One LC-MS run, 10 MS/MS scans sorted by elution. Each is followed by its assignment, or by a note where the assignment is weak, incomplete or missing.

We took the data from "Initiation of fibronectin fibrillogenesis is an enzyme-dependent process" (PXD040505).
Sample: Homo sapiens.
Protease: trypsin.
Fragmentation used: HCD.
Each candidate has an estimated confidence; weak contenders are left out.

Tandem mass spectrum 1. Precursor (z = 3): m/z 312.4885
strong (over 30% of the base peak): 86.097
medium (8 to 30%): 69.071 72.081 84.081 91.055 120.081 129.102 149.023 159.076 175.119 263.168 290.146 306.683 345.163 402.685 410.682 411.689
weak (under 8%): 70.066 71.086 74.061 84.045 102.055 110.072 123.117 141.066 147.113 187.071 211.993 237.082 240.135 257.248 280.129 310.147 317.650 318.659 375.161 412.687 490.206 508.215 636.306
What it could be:
1) IGEKW(+31.99)DR (fairly high, 90%)
Precursor error: -7.7 ppm; Stretches of unproven order: G2-E3
Assigned peaks: [(84.045, "imm. E-18"), (84.081, "imm. K-17"), (86.097, "imm. L/I"), (102.055, "imm. E"), (159.076, "int(GE-28)"), (175.119, "y(1)"), (187.071, "int(GE)"), (290.146, "y(2)"), (310.147, "y(4)-17(2+)"), (318.659, "y(4)(2+)"), (402.685, "y(6)-18(2+)"), (411.689, "y(6)(2+)"), (490.206, "y(3)-18"), (508.215, "y(3)"), (636.306, "y(4)")]

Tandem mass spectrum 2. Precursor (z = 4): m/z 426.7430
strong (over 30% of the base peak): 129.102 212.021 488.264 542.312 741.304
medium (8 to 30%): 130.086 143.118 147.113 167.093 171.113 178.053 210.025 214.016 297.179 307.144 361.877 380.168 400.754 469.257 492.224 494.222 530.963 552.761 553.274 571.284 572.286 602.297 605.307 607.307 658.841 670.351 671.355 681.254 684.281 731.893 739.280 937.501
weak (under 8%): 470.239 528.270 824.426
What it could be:
1) LKGGAH(+57.02)PGEGRVEVLK (very low, 30%)
2) (+57.02)-LKGGAHPGEGRVEVLK (very low, 5%)
3) something else (medium, 65%)
Assigned peaks (top candidate): [(129.102, "y(1)-18"), (130.086, "y(1)-17"), (147.113, "y(1)"), (361.877, "y(10)(3+)"), (380.168, "int(GGAH(+57.02))"), (400.754, "y(7)(2+)"), (469.257, "y(13)(3+)"), (488.264, "y(14)(3+)"), (530.963, "y(15)(3+)"), (542.312, "y(10)(2+)"), (731.893, "y(14)(2+)")]

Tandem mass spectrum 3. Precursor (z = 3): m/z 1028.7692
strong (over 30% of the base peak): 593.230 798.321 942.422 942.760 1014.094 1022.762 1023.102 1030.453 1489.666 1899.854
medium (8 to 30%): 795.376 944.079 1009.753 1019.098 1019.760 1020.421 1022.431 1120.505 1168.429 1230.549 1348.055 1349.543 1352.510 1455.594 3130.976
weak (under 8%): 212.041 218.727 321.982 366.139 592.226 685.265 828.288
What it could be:
1) C(+57.02)DN(-17.03)C(+57.02)RRPGGEPSPEGTTGQSYNQYSQR (very low, 35%)
2) something else (medium, 65%)
Assigned peaks: [(593.230, "b(10)(2+)"), (685.265, "b(12)(2+)"), (795.376, "y(6)"), (798.321, "b(14)(2+)"), (828.288, "b(6)-17"), (1020.421, "b(19)(2+)"), (1022.762, "precursor-18(3+)"), (1023.102, "precursor-17(3+)"), (1120.505, "y(21)(2+)"), (1168.429, "b(10)-17"), (1230.549, "y(10)"), (1348.055, "b(24)(2+)"), (1352.510, "b(12)-17"), (1455.594, "b(26)(2+)"), (1489.666, "y(13)"), (1899.854, "y(17)")]

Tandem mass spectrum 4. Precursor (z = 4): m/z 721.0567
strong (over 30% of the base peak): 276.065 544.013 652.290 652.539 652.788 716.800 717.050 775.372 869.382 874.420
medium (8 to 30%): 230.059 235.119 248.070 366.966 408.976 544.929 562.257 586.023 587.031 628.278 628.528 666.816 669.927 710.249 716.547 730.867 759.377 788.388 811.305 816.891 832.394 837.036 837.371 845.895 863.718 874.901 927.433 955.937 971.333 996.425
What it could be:
1) C(+57.02)DPHEATC(+57.02)YDDGKTYH(+57.02)VGEQWQK (very low, 35%)
2) C(+57.02)DPHEATC(+57.02)YDDGKTYHVGE(+57.02)QWQK (very low, 30%)
3) something else (very low, 35%)
Assigned peaks (top candidate): [(235.119, "int(PH)"), (248.070, "a(2)"), (276.065, "b(2)"), (544.929, "y(13)(3+)"), (652.290, "y(21)(4+)"), (652.539, "y(21)(4+) 13C"), (652.788, "y(21)(4+) 13C2"), (666.816, "y(10)(2+)"), (669.927, "b(16)(3+)"), (710.249, "b(6)"), (716.547, "precursor-18(4+)"), (716.800, "precursor-17(4+)"), (717.050, "precursor-17(4+) 13C"), (730.867, "y(11)(2+)"), (759.377, "y(12)(2+)"), (775.372, "y(6)"), (811.305, "b(7)"), (816.891, "y(13)(2+)"), (837.036, "y(20)(3+)"), (837.371, "y(20)(3+) 13C"), (869.382, "y(21)(3+)"), (955.937, "y(15)(2+)"), (971.333, "b(8)")]

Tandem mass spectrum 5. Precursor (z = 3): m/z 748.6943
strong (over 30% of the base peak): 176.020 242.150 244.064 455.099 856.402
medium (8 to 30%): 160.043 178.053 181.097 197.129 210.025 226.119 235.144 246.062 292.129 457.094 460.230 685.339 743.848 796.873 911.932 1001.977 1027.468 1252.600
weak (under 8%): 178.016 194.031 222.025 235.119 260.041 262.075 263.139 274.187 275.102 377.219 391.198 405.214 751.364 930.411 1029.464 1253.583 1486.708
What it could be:
1) AAVYQPQPHPQPPPYGHC(+57.02)VT (fairly high, 90%)
Precursor error: +1.3 ppm; Stretches of unproven order: A1-V3, P6-Q7, P8-H9, P10-Q11, P13-T20
Assigned peaks: [(242.150, "b(3)"), (377.219, "a(4)"), (391.198, "int(VYQ)"), (405.214, "b(4)"), (460.230, "int(PQPH)"), (685.339, "int(PQPHPQ)"), (743.848, "y(13)(2+)"), (856.402, "y(15)(2+)"), (911.932, "y(16)-17(2+)"), (930.411, "y(8)"), (1001.977, "y(17)(2+)"), (1027.468, "y(9)"), (1252.600, "y(11)"), (1486.708, "y(13)")]

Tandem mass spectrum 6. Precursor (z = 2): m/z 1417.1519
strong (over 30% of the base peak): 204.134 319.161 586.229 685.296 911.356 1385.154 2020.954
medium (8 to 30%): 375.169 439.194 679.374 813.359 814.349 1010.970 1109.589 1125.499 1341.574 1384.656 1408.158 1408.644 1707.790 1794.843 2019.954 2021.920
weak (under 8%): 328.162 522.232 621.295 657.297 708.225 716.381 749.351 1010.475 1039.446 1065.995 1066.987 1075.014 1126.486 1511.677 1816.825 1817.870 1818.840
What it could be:
1) QAQQMVQPQSPVAVSQSKPGC(+57.02)YDN(+0.98)GK (fairly high, 90%)
Precursor error: -9.8 ppm; Stretches of unproven order: Q1-Q3, Q4-Q7, P8-Q9, P11-V12, A13-V14, S15-Q16, P19-D23, G25-K26
Assigned peaks: [(204.134, "y(2)"), (319.161, "y(3)"), (328.162, "b(3)"), (439.194, "b(4)-17"), (708.225, "int(PGC(+57.02)YDN(+0.98))"), (911.356, "y(8)"), (1010.475, "y(19)(2+)"), (1039.446, "y(9)"), (1065.995, "y(20)-17(2+)"), (1126.486, "y(10)"), (1341.574, "y(12)"), (1408.158, "precursor-18(2+)"), (1408.644, "precursor-17(2+)"), (1511.677, "y(14)"), (1707.790, "y(16)"), (1794.843, "y(17)"), (2019.954, "y(19)"), (2020.954, "y(19) 13C")]

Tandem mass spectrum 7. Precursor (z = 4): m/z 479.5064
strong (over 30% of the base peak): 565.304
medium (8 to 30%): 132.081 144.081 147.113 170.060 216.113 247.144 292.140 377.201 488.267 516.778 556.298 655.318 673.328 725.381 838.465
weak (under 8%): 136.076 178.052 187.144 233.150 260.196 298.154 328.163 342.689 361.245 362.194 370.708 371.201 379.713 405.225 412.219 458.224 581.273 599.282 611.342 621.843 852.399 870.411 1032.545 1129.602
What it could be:
1) WKE(+57.02)ATIPGHLNSYTIK (low, 40%)
2) (+57.02)-WKEATIPGHLNSYTIK (very low, 20%)
3) WK(+57.02)EATIPGHLNSYTIK (very low, 10%)
4) something else (very low, 30%)
Assigned peaks (top candidate): [(136.076, "imm. Y"), (147.113, "y(1)"), (260.196, "y(2)"), (292.140, "int(PGH)"), (298.154, "b(2)-17"), (328.163, "b(5)-18(2+)"), (361.245, "y(3)"), (377.201, "y(10)(3+)"), (405.225, "int(IPGH)"), (488.267, "y(8)(2+)"), (516.778, "y(9)(2+)"), (556.298, "y(10)-18(2+)"), (565.304, "y(10)(2+)"), (611.342, "y(5)"), (621.843, "y(11)(2+)"), (655.318, "b(5)-18"), (673.328, "b(5)"), (725.381, "y(6)"), (838.465, "y(7)"), (1032.545, "y(9)"), (1129.602, "y(10)")]

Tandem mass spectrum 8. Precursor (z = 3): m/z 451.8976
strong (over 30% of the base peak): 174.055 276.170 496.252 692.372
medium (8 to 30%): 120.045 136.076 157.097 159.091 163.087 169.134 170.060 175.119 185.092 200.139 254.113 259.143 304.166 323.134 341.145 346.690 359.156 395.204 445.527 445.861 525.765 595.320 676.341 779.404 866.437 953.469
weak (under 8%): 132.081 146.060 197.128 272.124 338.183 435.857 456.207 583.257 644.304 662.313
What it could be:
1) W(+3.99)LPSSSPVTGYR (fairly high, 90%)
Precursor error: -1.1 ppm; Stretches of unproven order: W1-L2
Assigned peaks: [(136.076, "imm. Y"), (157.097, "int(PS-28)"), (159.091, "imm. W"), (163.087, "a(1)"), (169.134, "int(PV-28)"), (175.119, "y(1)"), (185.092, "int(PS)"), (197.128, "int(PV)"), (254.113, "int(PSS-18)"), (272.124, "int(PSS)"), (276.170, "a(2)"), (304.166, "b(2)"), (338.183, "y(2)"), (346.690, "y(6)(2+)"), (359.156, "int(PSSS)"), (395.204, "y(3)"), (456.207, "int(PSSSP)"), (496.252, "y(4)"), (525.765, "y(10)(2+)"), (595.320, "y(5)"), (644.304, "b(6)-18"), (662.313, "b(6)"), (692.372, "y(6)"), (779.404, "y(7)"), (866.437, "y(8)"), (953.469, "y(9)")]

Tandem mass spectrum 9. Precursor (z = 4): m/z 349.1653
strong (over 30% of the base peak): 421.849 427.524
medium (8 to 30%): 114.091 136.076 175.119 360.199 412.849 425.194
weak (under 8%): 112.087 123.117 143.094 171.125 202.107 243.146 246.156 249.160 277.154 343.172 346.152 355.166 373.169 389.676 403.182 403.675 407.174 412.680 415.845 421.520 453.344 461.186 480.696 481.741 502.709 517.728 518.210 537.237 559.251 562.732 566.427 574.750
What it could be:
1) IYLYTLNDNAR and a calcium ion in place of two protons (+37.947 Da), position not fixed by the fragments (fairly high, 90%)
Assigned peaks: [(112.087, "imm. R-17"), (136.076, "imm. Y"), (175.119, "y(1)"), (246.156, "y(2)"), (249.160, "a(2)"), (277.154, "b(2)"), (343.172, "y(3)-17"), (360.199, "y(3)"), (502.709, "y(8)(2+)"), (559.251, "y(9)(2+)")]

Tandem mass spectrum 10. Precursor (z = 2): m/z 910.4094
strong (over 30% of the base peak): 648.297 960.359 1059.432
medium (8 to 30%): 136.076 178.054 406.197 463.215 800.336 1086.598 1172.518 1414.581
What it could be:
1) (+27.99)-TYLGNALVC(+57.02)TC(+57.02)YGGSR (low, 40%)
2) something else (low, 60%)
Assigned peaks: [(136.076, "imm. Y"), (406.197, "b(3)"), (463.215, "b(4)"), (648.297, "b(6)"), (800.336, "y(7)"), (960.359, "y(8)"), (1059.432, "y(9)"), (1172.518, "y(10)")]